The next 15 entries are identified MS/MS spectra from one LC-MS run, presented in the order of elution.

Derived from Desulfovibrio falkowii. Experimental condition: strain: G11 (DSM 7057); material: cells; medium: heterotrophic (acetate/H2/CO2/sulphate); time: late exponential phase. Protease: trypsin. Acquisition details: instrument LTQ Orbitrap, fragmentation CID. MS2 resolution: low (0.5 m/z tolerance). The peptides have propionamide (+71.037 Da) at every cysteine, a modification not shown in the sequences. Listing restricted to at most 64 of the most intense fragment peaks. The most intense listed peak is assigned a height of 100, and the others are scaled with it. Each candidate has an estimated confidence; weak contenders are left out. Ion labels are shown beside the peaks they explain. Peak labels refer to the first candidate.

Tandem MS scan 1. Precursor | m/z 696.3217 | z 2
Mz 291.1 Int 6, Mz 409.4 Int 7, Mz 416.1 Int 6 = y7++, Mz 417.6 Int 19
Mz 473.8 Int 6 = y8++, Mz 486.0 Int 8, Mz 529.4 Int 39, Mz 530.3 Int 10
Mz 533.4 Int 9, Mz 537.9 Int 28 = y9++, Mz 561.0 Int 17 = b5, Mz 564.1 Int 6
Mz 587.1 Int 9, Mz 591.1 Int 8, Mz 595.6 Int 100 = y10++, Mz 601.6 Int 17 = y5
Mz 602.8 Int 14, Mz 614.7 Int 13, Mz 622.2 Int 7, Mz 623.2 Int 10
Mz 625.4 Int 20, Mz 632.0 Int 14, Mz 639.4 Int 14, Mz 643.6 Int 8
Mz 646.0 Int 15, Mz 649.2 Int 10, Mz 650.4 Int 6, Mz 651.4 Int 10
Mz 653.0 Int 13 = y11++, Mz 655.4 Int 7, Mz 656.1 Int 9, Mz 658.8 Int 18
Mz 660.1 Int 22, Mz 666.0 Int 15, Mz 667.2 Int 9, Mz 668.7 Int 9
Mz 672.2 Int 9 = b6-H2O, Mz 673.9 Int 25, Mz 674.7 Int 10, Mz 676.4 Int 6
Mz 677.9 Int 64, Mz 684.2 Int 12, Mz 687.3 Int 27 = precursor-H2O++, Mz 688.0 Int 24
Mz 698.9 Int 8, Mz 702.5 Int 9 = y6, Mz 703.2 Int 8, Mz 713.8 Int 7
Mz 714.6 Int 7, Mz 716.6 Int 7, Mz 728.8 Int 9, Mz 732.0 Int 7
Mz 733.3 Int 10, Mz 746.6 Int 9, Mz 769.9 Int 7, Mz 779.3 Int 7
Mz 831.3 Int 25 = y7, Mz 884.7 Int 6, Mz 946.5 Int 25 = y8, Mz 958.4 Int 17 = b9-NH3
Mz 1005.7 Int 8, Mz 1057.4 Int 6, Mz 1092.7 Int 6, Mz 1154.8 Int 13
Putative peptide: SDDQDETAINKR (confident, 99%)
Modified residues: none; Theoretical neutral mass: 1390.6325 Da; Precursor mass error: -2.6 ppm; Explained intensity: 33%; Bond coverage: 7 of 11

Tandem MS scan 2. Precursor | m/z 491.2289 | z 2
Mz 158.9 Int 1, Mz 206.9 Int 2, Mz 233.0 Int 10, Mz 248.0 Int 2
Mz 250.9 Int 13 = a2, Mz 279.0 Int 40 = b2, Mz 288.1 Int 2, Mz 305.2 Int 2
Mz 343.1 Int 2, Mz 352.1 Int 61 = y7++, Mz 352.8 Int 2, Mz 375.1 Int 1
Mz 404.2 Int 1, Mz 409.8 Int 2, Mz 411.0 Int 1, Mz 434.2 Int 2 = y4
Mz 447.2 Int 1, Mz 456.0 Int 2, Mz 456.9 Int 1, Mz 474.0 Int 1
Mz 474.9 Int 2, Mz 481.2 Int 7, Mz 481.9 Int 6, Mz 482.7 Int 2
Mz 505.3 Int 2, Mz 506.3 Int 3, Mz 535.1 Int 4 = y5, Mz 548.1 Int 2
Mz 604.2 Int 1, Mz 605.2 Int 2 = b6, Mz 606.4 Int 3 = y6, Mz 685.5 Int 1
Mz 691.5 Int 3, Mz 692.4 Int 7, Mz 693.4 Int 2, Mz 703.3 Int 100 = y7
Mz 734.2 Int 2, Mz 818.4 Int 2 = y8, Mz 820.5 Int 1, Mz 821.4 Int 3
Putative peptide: YDPATGETK (confident, 99%)
Modified residues: none; Theoretical neutral mass: 980.4451 Da; Precursor mass error: -1.9 ppm; Explained intensity: 74%; Bond coverage: 6 of 8

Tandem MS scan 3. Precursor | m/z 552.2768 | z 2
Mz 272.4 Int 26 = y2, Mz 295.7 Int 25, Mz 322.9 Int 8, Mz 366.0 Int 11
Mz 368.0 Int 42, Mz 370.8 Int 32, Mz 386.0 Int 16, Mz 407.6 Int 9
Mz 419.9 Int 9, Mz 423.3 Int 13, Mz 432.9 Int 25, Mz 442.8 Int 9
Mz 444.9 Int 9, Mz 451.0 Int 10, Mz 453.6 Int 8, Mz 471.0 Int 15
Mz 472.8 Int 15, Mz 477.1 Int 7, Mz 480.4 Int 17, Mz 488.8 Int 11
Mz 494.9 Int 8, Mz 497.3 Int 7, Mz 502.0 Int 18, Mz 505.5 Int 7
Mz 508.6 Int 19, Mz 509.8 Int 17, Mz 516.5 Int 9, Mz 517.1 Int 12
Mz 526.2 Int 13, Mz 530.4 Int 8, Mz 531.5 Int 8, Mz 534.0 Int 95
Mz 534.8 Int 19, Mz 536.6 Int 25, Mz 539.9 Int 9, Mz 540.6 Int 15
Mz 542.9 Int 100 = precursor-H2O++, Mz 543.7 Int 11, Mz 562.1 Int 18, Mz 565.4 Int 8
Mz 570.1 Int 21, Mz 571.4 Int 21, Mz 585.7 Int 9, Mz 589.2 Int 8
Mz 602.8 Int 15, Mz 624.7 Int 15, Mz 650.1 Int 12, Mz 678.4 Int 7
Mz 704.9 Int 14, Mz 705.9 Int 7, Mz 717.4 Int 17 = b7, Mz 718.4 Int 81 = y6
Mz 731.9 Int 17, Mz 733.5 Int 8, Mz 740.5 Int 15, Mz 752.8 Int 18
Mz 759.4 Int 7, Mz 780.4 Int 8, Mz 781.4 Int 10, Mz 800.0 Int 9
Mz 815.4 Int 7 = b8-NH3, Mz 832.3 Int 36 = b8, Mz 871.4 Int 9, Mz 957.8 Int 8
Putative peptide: GQSLPAYDPR (probable, 90%)
Modified residues: none; Theoretical neutral mass: 1102.5407 Da; Precursor mass error: -1.5 ppm; Explained intensity: 24%; Bond coverage: 3 of 9

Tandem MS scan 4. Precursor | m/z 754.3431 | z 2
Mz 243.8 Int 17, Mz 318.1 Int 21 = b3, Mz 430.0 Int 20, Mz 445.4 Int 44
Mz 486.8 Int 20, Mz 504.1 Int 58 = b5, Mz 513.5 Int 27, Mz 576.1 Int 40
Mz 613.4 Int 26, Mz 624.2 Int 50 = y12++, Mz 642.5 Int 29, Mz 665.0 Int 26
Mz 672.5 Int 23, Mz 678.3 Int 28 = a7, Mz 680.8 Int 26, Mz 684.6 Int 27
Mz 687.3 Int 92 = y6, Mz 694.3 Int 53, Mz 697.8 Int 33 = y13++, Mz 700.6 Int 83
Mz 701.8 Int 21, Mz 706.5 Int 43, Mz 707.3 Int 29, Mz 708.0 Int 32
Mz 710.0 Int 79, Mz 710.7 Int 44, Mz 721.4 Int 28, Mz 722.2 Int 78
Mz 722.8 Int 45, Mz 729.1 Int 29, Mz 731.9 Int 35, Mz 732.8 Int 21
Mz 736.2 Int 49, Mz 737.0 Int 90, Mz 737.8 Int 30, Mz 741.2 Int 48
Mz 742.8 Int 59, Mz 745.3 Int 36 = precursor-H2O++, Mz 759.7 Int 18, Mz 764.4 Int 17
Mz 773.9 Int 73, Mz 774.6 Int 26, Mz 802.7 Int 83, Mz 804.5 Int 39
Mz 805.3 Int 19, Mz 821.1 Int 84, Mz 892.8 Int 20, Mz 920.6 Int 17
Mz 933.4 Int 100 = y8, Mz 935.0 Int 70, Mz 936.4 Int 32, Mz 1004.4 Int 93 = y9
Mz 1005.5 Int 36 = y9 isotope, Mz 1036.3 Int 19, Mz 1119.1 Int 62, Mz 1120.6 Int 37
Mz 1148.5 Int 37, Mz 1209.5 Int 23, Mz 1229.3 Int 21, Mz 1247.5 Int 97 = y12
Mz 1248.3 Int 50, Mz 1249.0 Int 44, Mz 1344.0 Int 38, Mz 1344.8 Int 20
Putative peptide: LM[Oxidation]GADAMDNPDTLK (confident, 99%)
Modified residues: oxidation on M2; Theoretical neutral mass: 1506.6694 Da; Precursor mass error: +1.5 ppm; Explained intensity: 24%; Bond coverage: 6 of 13

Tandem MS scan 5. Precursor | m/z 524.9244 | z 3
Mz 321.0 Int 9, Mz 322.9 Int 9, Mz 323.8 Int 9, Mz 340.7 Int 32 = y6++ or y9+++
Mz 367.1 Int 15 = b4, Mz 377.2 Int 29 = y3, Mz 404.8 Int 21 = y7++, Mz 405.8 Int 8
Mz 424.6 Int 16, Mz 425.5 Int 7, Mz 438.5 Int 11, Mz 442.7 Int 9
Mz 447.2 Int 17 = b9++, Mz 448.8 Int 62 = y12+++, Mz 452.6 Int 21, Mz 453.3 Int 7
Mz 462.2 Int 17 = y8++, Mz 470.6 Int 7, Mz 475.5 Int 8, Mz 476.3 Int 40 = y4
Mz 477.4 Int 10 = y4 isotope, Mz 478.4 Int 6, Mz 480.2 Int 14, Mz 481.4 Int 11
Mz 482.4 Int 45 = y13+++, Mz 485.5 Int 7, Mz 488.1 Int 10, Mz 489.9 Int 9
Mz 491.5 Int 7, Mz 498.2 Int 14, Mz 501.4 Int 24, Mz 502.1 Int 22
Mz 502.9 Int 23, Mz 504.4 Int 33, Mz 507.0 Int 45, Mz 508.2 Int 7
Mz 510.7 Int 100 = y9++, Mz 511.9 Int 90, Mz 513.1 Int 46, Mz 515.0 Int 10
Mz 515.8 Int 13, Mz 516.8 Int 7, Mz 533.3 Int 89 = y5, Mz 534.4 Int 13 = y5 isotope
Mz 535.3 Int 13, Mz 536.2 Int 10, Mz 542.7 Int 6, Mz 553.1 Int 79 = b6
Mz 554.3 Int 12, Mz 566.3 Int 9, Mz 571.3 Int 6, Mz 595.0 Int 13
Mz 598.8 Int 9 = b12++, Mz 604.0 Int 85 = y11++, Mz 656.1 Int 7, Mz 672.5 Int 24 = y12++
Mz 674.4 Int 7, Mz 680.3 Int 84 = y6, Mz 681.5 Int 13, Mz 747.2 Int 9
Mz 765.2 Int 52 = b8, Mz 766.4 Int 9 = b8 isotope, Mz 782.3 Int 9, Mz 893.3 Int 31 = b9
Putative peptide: AGTHGEPDKFGVAMR (confident, 99%)
Modified residues: none; Theoretical neutral mass: 1571.7515 Da; Precursor mass error: -0.1 ppm; Explained intensity: 58%; Bond coverage: 10 of 14

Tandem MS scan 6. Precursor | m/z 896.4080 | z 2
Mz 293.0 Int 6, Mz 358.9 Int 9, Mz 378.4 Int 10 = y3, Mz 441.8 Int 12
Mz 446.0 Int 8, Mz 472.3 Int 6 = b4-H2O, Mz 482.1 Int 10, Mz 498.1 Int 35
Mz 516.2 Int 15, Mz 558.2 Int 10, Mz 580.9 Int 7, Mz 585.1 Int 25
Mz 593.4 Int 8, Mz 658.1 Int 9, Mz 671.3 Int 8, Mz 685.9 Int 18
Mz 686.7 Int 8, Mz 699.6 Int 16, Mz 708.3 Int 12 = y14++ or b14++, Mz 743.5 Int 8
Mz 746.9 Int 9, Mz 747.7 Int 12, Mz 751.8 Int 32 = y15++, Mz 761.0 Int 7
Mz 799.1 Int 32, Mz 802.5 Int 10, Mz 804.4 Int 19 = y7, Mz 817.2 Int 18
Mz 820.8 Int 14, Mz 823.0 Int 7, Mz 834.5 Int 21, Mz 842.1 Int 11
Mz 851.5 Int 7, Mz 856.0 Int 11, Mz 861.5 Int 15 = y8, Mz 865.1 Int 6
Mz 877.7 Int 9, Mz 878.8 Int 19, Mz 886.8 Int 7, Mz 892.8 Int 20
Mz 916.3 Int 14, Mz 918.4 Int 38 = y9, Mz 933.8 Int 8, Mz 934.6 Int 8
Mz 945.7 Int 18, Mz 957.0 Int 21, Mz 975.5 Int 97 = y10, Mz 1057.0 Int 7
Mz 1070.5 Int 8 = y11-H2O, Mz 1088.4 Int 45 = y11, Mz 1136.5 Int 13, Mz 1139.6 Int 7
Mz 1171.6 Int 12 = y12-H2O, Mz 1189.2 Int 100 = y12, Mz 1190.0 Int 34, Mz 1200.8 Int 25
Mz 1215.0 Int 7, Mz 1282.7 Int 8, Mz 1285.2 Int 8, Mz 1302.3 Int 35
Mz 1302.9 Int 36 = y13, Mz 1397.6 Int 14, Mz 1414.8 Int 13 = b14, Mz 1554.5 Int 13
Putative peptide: CDSLITLGGGSSHDCGK (confident, 99%)
Modified residues: only the fixed ones; Theoretical neutral mass: 1790.7927 Da; Precursor mass error: +4.9 ppm; Explained intensity: 40%; Bond coverage: 9 of 16

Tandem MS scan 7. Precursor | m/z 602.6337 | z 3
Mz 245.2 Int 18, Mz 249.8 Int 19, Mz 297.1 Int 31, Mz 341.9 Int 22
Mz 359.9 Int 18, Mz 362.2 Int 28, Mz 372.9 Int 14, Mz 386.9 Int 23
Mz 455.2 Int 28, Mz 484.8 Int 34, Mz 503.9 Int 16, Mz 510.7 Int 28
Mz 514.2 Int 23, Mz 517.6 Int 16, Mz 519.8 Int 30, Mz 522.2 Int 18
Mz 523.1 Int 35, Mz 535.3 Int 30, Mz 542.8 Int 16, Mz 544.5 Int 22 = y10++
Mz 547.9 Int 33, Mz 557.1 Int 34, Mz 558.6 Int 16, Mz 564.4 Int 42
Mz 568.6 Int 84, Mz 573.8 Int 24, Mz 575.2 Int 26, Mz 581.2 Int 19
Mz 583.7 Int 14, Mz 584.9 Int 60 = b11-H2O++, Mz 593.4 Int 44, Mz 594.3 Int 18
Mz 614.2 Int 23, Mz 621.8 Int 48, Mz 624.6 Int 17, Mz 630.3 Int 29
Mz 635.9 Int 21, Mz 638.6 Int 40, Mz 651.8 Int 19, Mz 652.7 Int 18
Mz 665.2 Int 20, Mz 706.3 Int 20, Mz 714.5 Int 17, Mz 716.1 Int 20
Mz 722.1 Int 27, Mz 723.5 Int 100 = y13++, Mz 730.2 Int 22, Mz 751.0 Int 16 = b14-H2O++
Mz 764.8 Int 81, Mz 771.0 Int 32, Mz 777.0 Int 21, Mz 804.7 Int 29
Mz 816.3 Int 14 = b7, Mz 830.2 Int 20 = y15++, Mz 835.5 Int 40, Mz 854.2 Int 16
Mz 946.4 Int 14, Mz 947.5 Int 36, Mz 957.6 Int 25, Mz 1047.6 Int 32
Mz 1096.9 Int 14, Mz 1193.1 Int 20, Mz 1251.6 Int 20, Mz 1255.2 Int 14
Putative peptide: M[Oxidation]NVDENPATPTKFGIR (probable, 90%)
Modified residues: oxidation on M1; Theoretical neutral mass: 1804.8778 Da; Precursor mass error: +0.8 ppm; Explained intensity: 13%; Bond coverage: 4 of 15

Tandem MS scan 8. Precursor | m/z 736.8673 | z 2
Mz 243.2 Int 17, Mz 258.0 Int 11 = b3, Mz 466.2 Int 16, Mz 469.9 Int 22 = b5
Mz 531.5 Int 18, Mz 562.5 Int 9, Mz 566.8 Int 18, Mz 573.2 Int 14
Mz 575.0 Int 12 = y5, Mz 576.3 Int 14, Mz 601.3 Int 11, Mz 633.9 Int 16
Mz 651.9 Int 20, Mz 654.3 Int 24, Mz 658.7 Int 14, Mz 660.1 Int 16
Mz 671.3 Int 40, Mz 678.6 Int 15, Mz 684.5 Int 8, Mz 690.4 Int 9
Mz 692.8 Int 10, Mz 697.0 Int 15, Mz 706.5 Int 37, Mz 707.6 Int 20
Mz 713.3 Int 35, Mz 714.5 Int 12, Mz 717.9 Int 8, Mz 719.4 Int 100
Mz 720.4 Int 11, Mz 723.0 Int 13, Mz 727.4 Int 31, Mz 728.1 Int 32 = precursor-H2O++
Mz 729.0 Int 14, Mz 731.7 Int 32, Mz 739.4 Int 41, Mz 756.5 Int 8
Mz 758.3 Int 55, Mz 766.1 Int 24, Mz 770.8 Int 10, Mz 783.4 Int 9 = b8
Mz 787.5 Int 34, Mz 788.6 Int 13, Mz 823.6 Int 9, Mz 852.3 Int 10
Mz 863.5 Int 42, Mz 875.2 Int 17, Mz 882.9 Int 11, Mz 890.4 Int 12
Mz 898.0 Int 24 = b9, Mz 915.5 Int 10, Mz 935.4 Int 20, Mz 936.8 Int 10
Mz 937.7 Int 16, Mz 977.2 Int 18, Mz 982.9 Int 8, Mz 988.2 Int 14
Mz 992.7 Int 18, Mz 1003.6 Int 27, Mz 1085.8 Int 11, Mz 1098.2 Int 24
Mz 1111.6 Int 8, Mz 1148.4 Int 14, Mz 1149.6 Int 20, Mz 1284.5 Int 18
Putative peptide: DAAVILVTDGDNNR (probable, 90%)
Modified residues: none; Theoretical neutral mass: 1471.7267 Da; Precursor mass error: -4.5 ppm; Explained intensity: 9%; Bond coverage: 4 of 13

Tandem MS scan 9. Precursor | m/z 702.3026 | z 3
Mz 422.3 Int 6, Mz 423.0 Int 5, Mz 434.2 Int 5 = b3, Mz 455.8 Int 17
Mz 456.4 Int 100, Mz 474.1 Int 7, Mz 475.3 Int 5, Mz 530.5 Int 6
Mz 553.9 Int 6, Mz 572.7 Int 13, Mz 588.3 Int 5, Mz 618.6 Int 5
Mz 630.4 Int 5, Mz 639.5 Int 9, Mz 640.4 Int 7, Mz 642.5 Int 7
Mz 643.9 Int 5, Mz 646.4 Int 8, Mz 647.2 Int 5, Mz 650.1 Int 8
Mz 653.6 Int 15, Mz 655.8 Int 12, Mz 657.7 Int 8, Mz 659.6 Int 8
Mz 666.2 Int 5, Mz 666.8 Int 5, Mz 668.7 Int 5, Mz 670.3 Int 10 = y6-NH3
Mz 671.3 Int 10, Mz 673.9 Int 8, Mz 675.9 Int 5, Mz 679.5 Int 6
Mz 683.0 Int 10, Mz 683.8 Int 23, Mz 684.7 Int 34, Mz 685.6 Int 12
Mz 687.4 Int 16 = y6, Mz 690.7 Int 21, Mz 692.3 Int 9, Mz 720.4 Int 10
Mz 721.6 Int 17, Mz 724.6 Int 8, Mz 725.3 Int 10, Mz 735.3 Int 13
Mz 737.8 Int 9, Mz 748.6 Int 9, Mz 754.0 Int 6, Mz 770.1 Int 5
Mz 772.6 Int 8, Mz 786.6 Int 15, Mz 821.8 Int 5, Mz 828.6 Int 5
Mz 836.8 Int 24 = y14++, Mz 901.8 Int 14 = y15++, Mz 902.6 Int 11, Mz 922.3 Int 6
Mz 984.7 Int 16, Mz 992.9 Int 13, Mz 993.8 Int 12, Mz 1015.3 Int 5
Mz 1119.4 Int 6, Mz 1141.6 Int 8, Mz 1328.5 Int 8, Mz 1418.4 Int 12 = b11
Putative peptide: CQMVNCGYVYDPDRGDK (confident, 99%)
Modified residues: only the fixed ones; Theoretical neutral mass: 2103.8812 Da; Precursor mass error: +2.2 ppm; Explained intensity: 11%; Bond coverage: 3 of 16

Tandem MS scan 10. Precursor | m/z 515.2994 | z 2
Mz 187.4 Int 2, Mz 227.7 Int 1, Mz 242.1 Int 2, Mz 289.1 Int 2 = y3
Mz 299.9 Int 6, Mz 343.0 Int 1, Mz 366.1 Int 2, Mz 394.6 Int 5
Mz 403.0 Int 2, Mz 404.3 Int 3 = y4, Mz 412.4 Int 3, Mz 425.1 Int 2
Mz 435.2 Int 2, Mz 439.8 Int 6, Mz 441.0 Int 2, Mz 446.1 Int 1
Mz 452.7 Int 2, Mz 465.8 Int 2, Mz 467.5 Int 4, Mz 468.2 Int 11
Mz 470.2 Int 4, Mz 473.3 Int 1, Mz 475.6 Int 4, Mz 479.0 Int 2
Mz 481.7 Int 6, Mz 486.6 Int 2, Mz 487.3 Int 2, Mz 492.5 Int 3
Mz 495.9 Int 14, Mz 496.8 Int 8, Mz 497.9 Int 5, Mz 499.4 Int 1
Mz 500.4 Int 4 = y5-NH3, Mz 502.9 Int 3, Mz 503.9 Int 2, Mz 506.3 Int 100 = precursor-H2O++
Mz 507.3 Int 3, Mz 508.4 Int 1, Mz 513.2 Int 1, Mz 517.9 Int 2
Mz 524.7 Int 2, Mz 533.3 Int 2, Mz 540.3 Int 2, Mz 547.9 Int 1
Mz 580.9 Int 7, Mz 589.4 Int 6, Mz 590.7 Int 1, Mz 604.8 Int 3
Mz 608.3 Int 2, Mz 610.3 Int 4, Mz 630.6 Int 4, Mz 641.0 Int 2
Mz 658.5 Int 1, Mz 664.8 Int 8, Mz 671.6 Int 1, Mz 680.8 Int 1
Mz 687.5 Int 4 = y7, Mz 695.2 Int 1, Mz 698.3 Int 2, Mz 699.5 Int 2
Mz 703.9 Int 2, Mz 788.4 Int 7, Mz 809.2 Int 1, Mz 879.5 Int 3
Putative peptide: QITGILDAAK (probable, 95%)
Modified residues: none; Theoretical neutral mass: 1028.5866 Da; Precursor mass error: -2.3 ppm; Explained intensity: 38%; Bond coverage: 3 of 9

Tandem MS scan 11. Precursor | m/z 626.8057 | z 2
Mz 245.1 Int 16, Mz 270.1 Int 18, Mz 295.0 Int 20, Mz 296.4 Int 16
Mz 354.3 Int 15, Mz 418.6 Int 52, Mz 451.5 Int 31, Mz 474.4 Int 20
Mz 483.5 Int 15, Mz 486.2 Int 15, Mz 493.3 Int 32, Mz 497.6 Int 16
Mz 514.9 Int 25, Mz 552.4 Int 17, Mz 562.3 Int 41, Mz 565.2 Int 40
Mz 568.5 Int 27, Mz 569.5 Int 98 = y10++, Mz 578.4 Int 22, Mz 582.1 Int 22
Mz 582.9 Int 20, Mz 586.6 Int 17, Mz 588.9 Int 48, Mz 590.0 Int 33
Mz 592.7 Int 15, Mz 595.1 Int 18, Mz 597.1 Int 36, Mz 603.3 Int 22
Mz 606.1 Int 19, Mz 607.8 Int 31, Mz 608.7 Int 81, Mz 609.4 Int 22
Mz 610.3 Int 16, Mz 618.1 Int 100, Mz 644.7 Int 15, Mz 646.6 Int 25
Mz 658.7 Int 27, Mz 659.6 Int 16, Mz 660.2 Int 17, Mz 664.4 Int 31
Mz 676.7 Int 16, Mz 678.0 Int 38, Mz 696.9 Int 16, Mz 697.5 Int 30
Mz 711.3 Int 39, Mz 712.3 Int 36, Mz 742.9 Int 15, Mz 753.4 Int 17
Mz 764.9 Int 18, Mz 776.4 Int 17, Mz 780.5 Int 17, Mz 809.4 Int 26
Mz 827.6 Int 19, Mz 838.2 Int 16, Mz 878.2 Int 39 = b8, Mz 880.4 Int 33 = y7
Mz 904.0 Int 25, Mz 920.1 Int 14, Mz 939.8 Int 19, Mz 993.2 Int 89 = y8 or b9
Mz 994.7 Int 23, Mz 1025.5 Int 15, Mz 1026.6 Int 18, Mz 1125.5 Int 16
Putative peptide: DSGIKDFDDLK (probable, 90%)
Modified residues: none; Theoretical neutral mass: 1251.5983 Da; Precursor mass error: -1.2 ppm; Explained intensity: 15%; Bond coverage: 3 of 10

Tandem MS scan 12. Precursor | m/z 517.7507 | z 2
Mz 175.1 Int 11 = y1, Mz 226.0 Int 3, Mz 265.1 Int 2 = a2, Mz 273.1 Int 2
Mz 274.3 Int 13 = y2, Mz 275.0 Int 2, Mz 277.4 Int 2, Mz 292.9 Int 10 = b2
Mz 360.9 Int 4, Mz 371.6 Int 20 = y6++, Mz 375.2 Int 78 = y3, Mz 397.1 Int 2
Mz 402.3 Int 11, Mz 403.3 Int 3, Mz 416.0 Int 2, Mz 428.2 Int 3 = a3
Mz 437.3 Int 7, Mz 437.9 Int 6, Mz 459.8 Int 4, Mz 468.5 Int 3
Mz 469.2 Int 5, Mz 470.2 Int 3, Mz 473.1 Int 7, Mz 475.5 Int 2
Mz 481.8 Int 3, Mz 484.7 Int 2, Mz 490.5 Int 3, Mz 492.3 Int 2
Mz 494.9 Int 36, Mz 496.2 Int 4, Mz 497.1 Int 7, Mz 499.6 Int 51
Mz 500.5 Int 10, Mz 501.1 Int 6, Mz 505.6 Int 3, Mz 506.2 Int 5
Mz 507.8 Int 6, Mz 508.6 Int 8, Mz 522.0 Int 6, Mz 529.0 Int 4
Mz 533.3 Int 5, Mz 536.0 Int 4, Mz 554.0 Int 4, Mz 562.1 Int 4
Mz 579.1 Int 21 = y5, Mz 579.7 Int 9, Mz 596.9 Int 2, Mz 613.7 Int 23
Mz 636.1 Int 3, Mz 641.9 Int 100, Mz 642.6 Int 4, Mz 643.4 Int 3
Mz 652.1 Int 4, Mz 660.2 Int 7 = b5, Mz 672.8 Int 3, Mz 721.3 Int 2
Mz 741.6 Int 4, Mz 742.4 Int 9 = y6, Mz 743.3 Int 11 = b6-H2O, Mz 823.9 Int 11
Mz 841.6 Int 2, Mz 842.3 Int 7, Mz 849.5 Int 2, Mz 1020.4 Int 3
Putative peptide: EYYGFTVR (confident, 99%)
Modified residues: none; Theoretical neutral mass: 1033.4869 Da; Precursor mass error: -0.0 ppm; Explained intensity: 31%; Bond coverage: 5 of 7

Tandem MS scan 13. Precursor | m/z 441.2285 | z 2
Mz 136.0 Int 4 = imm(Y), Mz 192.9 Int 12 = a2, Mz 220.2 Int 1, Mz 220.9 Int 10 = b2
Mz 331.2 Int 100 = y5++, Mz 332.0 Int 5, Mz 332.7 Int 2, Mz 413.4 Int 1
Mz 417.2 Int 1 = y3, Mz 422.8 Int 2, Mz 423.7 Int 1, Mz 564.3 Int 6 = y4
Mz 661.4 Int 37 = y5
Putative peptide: GYPFELR (confident, 98%)
Modified residues: none; Theoretical neutral mass: 880.4443 Da; Precursor mass error: -2.1 ppm; Explained intensity: 93%; Bond coverage: 3 of 6

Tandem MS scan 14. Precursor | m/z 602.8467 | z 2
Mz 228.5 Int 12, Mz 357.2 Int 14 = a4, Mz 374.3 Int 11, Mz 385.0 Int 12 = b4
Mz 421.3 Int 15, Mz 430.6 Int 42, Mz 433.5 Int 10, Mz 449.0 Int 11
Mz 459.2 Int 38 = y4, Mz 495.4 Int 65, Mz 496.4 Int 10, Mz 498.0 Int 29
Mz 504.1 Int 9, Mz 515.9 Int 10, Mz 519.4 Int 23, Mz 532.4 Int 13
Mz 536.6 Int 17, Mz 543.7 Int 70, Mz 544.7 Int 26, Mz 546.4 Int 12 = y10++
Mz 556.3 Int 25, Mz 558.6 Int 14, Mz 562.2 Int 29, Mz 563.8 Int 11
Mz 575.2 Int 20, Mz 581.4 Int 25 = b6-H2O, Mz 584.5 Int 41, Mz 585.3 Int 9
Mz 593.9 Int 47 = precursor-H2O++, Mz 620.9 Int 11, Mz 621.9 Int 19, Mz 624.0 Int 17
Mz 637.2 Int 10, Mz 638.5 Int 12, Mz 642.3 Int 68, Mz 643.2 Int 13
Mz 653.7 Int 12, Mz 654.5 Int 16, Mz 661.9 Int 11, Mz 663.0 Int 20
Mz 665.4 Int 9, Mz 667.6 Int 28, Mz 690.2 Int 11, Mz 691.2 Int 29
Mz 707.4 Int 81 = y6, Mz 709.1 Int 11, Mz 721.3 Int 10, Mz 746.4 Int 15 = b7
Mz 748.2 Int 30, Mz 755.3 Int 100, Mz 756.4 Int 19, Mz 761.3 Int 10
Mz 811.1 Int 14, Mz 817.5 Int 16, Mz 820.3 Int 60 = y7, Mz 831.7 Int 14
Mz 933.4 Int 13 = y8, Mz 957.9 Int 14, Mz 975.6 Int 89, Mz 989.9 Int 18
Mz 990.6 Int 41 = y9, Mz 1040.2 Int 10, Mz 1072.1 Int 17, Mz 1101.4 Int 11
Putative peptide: ITGLITFPTNK (confident, 99%)
Modified residues: none; Theoretical neutral mass: 1203.6863 Da; Precursor mass error: -6.2 ppm; Explained intensity: 23%; Bond coverage: 6 of 10

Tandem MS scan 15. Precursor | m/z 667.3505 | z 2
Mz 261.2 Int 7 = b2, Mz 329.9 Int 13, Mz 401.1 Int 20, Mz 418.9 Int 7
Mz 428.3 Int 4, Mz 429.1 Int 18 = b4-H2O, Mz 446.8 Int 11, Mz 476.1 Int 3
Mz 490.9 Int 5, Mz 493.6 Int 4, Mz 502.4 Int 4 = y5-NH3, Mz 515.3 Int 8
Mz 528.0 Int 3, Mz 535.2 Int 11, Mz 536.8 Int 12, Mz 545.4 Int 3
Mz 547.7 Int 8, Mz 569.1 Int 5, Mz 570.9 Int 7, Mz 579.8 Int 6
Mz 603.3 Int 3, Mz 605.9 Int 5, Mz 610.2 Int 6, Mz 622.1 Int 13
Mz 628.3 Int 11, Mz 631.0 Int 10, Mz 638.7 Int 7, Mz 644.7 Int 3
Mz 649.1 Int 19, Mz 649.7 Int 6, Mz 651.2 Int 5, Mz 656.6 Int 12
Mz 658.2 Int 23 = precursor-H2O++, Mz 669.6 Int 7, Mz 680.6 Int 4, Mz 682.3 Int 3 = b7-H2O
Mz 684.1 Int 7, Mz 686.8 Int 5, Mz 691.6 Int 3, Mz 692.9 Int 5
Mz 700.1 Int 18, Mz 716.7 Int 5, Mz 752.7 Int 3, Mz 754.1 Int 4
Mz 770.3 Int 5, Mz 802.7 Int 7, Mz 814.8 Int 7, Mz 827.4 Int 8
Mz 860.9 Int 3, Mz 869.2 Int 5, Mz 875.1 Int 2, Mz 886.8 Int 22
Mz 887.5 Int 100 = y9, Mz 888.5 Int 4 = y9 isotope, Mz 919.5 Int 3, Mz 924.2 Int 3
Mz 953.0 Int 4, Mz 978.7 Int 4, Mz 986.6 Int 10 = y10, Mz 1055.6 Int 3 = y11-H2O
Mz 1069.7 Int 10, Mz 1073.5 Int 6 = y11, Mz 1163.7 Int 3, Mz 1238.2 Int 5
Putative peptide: IFSVPVGDGVMGR (probable, 90%)
Modified residues: none; Theoretical neutral mass: 1332.6860 Da; Precursor mass error: +0.3 ppm; Explained intensity: 32%; Bond coverage: 3 of 12